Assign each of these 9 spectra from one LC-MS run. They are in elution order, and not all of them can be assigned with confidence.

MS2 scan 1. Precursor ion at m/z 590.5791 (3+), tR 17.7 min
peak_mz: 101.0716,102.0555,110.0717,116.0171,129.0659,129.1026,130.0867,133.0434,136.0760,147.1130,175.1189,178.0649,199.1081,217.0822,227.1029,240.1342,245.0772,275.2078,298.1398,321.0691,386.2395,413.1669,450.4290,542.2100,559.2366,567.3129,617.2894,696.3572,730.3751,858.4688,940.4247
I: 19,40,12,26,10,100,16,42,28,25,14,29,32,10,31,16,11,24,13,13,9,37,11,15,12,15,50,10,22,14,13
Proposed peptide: PEADEC[Carbamidomethyl]QDEEYEKK (prob. 99%)
Ions assigned: 101.07 (imm(Q)) | 102.06 (imm(E)) | 129.10 (y_1-H2O) | 130.09 (y_1-NH3) | 133.04 (imm(C(cam))) | 136.08 (imm(Y)) | 147.11 (y_1) | 199.11 (a_2) | 227.10 (b_2) | 275.21 (y_2) | 298.14 (b_3) | 386.24 (y_3-H2O) | 413.17 (b_4) | 542.21 (b_5) | 567.31 (y_4) | 696.36 (y_5) | 940.42 (y_7)

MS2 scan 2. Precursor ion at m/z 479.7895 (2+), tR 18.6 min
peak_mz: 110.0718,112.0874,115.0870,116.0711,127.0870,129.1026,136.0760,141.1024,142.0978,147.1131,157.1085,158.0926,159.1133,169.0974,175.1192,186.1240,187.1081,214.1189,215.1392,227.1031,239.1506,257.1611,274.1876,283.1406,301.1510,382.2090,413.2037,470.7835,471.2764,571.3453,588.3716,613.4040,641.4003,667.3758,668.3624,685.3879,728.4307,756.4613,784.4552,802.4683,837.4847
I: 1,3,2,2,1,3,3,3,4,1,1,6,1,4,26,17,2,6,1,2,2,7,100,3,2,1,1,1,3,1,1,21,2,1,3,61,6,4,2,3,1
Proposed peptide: no confident match

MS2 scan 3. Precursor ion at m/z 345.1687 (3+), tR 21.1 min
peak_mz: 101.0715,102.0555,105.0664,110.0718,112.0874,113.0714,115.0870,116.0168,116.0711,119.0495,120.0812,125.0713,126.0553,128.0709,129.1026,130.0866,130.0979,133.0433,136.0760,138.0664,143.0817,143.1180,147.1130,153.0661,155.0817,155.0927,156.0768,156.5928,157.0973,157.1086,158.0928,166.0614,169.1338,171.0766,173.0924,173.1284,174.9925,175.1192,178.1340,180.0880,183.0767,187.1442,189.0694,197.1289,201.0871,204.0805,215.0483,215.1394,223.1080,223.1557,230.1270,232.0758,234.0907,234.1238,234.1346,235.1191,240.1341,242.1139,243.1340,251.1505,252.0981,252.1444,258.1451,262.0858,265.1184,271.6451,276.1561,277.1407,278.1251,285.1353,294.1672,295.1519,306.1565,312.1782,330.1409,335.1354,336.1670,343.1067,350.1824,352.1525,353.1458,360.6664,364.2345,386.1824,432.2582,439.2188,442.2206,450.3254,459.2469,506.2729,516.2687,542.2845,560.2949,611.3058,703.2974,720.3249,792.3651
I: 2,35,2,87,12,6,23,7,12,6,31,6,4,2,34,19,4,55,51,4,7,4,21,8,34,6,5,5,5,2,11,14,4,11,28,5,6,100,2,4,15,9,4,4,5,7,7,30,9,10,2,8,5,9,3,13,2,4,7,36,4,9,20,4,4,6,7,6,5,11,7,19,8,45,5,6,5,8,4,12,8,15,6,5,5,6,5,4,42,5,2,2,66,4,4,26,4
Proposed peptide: LEAC[Carbamidomethyl]TFHR (prob. 99%)
Ions assigned: 102.06 (imm(E)) | 110.07 (imm(H)) | 112.09 (imm(R-NH3)) | 120.08 (imm(F)) | 133.04 (imm(C(cam))) | 156.59 (y_2 2+) | 157.11 (y_1-H2O) | 158.09 (y_1-NH3) | 173.09 (int. EA-CO) | 175.12 (y_1) | 183.08 (int. EA-H2O) | 201.09 (int. EA) | 204.08 (int. AC[Carbamidomethyl]-CO) | 215.14 (a_2) | 230.13 (y_3 2+) | 232.08 (int. AC[Carbamidomethyl]) | 234.09 (int. C[Carbamidomethyl]T-CO) | 243.13 (b_2) | 262.09 (int. C[Carbamidomethyl]T) | 271.65 (y_4-H2O 2+) | 285.14 (int. FH) | 294.17 (y_2-H2O) | 295.15 (y_2-NH3) | 312.18 (y_2) | 352.15 (y_5-NH3 2+) | 360.67 (y_5 2+) | 386.18 (int. TFH) | 442.22 (y_3-NH3) | 459.25 (y_3) | 542.28 (y_4-H2O) | 560.29 (y_4) | 703.30 (y_5-NH3) | 720.32 (y_5)

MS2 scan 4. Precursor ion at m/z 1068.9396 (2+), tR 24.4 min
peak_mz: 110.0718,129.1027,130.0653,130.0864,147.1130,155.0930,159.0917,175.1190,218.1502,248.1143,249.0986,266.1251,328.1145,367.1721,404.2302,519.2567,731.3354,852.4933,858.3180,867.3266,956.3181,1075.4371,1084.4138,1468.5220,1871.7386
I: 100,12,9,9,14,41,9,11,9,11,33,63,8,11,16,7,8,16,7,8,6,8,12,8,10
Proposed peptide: HQTVEQNTDGC[Carbamidomethyl]NPDDWAK + a sodium ion in place of a proton (+21.982 Da) (site open) (prob. 40%)
Ions assigned: 110.07 (imm(H)) | 129.10 (y_1-H2O) | 130.09 (y_1-NH3) | 147.11 (y_1) | 159.09 (imm(W)) | 218.15 (y_2) | 248.11 (b_2-H2O) | 249.10 (b_2-NH3) | 266.13 (b_2) | 328.11 (int. PDD) | 367.17 (b_3) | 404.23 (y_3) | 519.26 (y_4) | 731.34 (y_6) | 858.32 (b_15-H2O 2+) | 867.33 (b_15 2+) | 1075.44 (b_9) | 1871.74 (y_16)

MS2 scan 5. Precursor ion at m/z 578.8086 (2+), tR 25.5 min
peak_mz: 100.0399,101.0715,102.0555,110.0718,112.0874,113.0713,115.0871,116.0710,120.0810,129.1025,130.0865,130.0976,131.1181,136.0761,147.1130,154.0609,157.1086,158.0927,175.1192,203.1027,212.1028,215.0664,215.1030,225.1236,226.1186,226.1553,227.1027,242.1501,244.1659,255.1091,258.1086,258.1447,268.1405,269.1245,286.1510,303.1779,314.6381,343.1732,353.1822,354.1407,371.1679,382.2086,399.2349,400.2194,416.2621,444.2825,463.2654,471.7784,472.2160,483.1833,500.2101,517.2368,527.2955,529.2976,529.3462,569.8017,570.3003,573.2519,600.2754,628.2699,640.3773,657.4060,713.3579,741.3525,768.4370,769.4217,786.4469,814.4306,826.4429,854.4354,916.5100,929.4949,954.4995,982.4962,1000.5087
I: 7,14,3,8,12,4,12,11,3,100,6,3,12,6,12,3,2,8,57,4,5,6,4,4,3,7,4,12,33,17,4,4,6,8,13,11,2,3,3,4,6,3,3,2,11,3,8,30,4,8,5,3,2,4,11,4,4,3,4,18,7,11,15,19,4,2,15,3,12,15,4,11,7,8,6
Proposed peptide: REE[Carbamidomethyl]VSNPIR (prob. 50%) or RE[Carbamidomethyl]EVSNPIR (prob. 5%)
Ions assigned (top candidate): 102.06 (imm(E)) | 112.09 (imm(R-NH3)) | 157.11 (y_1-H2O) | 158.09 (y_1-NH3) | 175.12 (y_1) | 268.14 (b_2-H2O) | 269.12 (b_2-NH3) | 286.15 (b_2) | 472.22 (b_3) | 569.80 (prec-H2O 2+) | 570.30 (prec-NH3 2+) | 854.44 (y_7-NH3) | 954.50 (a_8) | 982.50 (b_8) | 1000.51 (y_8)

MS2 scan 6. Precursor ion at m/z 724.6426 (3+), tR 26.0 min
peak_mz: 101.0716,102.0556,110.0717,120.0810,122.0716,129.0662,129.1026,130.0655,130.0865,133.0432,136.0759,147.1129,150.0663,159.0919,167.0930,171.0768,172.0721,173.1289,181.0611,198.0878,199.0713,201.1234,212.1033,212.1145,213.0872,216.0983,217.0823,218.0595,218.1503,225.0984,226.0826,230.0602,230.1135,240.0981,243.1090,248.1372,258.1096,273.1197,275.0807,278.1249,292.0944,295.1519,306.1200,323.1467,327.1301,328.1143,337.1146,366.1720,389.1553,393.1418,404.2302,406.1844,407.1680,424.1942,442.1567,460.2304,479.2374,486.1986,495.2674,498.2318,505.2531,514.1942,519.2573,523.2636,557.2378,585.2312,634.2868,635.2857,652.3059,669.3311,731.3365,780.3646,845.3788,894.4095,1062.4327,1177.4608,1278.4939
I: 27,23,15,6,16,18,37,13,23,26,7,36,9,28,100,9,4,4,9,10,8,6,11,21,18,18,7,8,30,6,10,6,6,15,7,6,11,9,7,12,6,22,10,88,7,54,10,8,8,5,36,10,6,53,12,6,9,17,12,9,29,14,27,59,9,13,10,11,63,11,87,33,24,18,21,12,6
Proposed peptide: [Carbamidomethyl]-HQTVEQNTDGC[Carbamidomethyl]NPDDWAK (prob. 70%)
Ions assigned: 101.07 (imm(Q)) | 102.06 (imm(E)) | 110.07 (imm(H)) | 129.10 (y_1-H2O) | 130.09 (y_1-NH3) | 133.04 (imm(C(cam))) | 147.11 (y_1) | 159.09 (imm(W)) | 167.09 (a_1) | 198.09 (int. NT-H2O) | 199.07 (int. TD-H2O) | 201.12 (y_2-NH3) | 212.10 (int. NP) | 213.09 (int. PD) | 216.10 (int. NT) | 217.08 (int. TD) | 218.06 (int. GC[Carbamidomethyl]) | 218.15 (y_2) | 230.11 (int. QT) | 240.10 (int. EQ-H2O) | 243.11 (int. QN) | 258.11 (int. EQ) | 275.08 (int. C[Carbamidomethyl]N) | 295.15 (a_2) | 306.12 (b_2-NH3) | 323.15 (b_2) | 327.13 (int. NPD) | 328.11 (int. PDD) | 366.17 (y_6 2+) | 404.23 (y_3) | 406.18 (b_3-H2O) | 407.17 (b_3-NH3) | 424.19 (b_3) | 442.16 (int. NPDD) | 495.27 (a_4) | 498.23 (b_8 2+) | 505.25 (b_4-H2O) | 514.19 (int. PDDW) | 519.26 (y_4) | 523.26 (b_4) | 585.23 (int. PDDWA) | 634.29 (y_5) | 635.29 (b_5-NH3) | 652.31 (b_5) | 731.34 (y_6) | 780.36 (b_6) | 845.38 (y_7) | 894.41 (b_7) | 1062.43 (y_9) | 1177.46 (y_10)

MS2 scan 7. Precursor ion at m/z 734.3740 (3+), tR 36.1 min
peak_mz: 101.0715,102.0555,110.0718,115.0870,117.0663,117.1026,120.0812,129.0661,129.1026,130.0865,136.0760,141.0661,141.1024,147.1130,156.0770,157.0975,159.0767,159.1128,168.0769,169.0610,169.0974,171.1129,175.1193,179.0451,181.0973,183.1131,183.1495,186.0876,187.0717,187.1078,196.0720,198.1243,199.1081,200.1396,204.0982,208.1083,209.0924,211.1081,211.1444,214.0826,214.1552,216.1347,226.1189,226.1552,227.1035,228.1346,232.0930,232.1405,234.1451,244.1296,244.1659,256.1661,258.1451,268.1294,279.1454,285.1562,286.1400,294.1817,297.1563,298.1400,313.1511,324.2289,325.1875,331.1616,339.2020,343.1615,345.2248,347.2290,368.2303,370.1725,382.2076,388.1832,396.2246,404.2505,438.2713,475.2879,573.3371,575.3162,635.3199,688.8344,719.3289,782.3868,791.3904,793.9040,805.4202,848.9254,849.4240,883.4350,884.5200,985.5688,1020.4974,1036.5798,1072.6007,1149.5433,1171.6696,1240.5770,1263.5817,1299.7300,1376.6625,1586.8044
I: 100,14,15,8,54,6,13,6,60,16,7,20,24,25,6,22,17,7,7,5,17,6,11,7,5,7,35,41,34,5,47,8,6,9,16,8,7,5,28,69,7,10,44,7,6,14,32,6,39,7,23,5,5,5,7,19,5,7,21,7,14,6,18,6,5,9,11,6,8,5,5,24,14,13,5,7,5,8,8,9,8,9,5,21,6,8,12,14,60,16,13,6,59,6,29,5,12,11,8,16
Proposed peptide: [Carbamidomethyl]-SSVGVQPILNEHTFC[Carbamidomethyl]AGLSK (prob. 75%)
Ions assigned: 101.07 (imm(Q)) | 102.06 (imm(E)) | 110.07 (imm(H)) | 117.07 (a_1) | 120.08 (imm(F)) | 129.10 (y_1-H2O) | 130.09 (y_1-NH3) | 147.11 (y_1) | 204.10 (a_2) | 214.08 (b_2-H2O) | 216.13 (y_2-H2O) | 226.12 (int. SVG-H2O) | 232.09 (b_2) | 234.15 (y_2) | 244.13 (int. SVG) | 256.17 (int. VGV) | 258.15 (int. GLS) | 285.16 (int. GVQ) | 313.15 (b_3-H2O) | 324.23 (int. PIL) | 325.19 (int. VQP) | 331.16 (b_3) | 339.20 (int. QPI) | 347.23 (y_3) | 370.17 (b_4-H2O) | 382.21 (int. GVQP) | 388.18 (b_4) | 404.25 (y_4) | 438.27 (int. VQPI) | 475.29 (y_5) | 635.32 (y_6) | 688.83 (y_12 2+) | 782.39 (y_7) | 793.90 (y_14 2+) | 848.93 (y_15-H2O 2+) | 849.42 (y_15-NH3 2+) | 883.44 (y_8) | 1020.50 (y_9) | 1149.54 (y_10) | 1263.58 (y_11) | 1376.66 (y_12) | 1586.80 (y_14)

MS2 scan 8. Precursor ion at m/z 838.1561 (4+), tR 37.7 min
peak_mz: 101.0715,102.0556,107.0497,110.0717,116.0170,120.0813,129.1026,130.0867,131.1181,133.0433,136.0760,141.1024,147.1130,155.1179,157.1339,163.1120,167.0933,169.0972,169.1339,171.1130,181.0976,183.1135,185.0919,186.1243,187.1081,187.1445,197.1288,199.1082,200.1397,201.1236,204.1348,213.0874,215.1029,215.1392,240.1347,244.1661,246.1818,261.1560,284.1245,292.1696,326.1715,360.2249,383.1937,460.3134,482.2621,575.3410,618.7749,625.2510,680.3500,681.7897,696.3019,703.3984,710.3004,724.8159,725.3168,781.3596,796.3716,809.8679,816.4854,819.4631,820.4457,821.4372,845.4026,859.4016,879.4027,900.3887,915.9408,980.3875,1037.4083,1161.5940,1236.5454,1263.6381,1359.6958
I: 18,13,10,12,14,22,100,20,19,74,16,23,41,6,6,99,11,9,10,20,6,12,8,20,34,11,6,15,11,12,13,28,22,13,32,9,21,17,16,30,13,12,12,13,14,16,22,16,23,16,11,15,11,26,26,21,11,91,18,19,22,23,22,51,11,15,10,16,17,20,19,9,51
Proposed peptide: [Carbamidomethyl]-KAPDAGGC[Carbamidomethyl]VHADPDLGVLC[Carbamidomethyl]PTGC[Carbamidomethyl]QLQDTLVK (prob. 30%) or KAPDAGGC[Carbamidomethyl]VH[Carbamidomethyl]ADPDLGVLC[Carbamidomethyl]PTGC[Carbamidomethyl]QLQDTLVK (prob. 25%) or KAPDAGGC[Carbamidomethyl]VHAD[Carbamidomethyl]PDLGVLC[Carbamidomethyl]PTGC[Carbamidomethyl]QLQDTLVK (prob. 5%) or KAPD[Carbamidomethyl]AGGC[Carbamidomethyl]VHADPDLGVLC[Carbamidomethyl]PTGC[Carbamidomethyl]QLQDTLVK (prob. 5%)
Ions assigned (top candidate): 101.07 (imm(Q)) | 110.07 (imm(H)) | 129.10 (y_1-H2O) | 130.09 (y_1-NH3) | 133.04 (imm(C(cam))) | 147.11 (y_1) | 169.10 (b_3-NH3 2+) | 186.12 (b_1) | 240.13 (b_2-NH3) | 246.18 (y_2) | 284.12 (int. APD) | 326.17 (int. PDL) | 383.19 (int. PDLG) | 460.31 (y_4) | 482.26 (int. PDLGV) | 575.34 (y_5) | 618.77 (b_12 2+) | 680.35 (y_12 2+) | 703.40 (y_6) | 724.82 (b_14 2+) | 725.32 (b_14 2+ M+1) | 781.36 (b_15 2+) | 809.87 (b_16 2+) | 816.49 (y_7) | 859.40 (b_17 2+) | 915.94 (b_18 2+) | 1161.59 (y_10) | 1236.55 (b_12) | 1359.70 (y_12)

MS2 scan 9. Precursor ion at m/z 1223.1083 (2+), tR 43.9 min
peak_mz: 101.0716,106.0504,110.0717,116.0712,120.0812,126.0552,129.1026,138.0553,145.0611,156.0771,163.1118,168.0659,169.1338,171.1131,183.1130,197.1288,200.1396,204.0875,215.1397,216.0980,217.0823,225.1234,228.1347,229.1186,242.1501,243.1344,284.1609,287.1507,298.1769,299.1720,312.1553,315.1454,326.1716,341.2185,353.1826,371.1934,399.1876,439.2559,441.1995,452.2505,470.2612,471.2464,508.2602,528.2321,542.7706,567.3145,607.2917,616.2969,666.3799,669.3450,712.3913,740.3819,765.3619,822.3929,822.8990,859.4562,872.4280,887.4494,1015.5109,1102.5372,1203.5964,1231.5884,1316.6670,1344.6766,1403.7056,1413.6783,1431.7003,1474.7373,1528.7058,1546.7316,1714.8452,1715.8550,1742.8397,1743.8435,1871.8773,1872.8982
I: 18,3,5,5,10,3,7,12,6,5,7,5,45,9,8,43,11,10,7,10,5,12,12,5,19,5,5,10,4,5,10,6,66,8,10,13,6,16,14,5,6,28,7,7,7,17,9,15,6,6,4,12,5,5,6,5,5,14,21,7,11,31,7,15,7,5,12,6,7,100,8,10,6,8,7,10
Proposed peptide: [Carbamidomethyl]-AWRPTAFQSELSDPVELQVAGS (prob. 75%)
Ions assigned: 101.07 (a_1) | 106.05 (y_1) | 120.08 (imm(F)) | 145.06 (y_2-H2O) | 216.10 (y_3-H2O) | 228.13 (int. VAG) | 287.15 (a_2) | 299.17 (int. QVA) | 312.16 (int. DPV) | 315.15 (b_2) | 326.17 (int. PVE) | 341.22 (int. LQV) | 353.18 (int. ELQ-H2O) | 371.19 (int. ELQ) | 399.19 (int. SDPV) | 439.26 (int. PVEL) | 441.20 (int. DPVE) | 470.26 (int. VELQ) | 471.25 (b_3) | 567.31 (int. PVELQ) | 666.38 (int. PVELQV) | 669.35 (b_5) | 712.39 (a_6) | 740.38 (b_6) | 765.36 (b_13-NH3 2+) | 822.39 (b_14 2+) | 822.90 (b_14 2+ M+1) | 859.46 (a_7) | 887.45 (b_7) | 1015.51 (b_8) | 1102.54 (b_9) | 1203.60 (a_10) | 1231.59 (b_10) | 1316.67 (a_11) | 1344.68 (b_11) | 1403.71 (a_12) | 1413.68 (b_12-H2O) | 1431.70 (b_12) | 1528.71 (b_13-H2O) | 1546.73 (b_13) | 1714.85 (a_15) | 1715.86 (a_15 M+1) | 1742.84 (b_15) | 1743.84 (b_15 M+1) | 1871.88 (b_16)

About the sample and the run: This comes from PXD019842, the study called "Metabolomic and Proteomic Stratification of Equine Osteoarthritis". Origin (species): Equus caballus. Conditions of this sample: material: synovial fluid; extract: native (no depletion). Peptides were generated by digestion with trypsin. The data come from Q Exactive.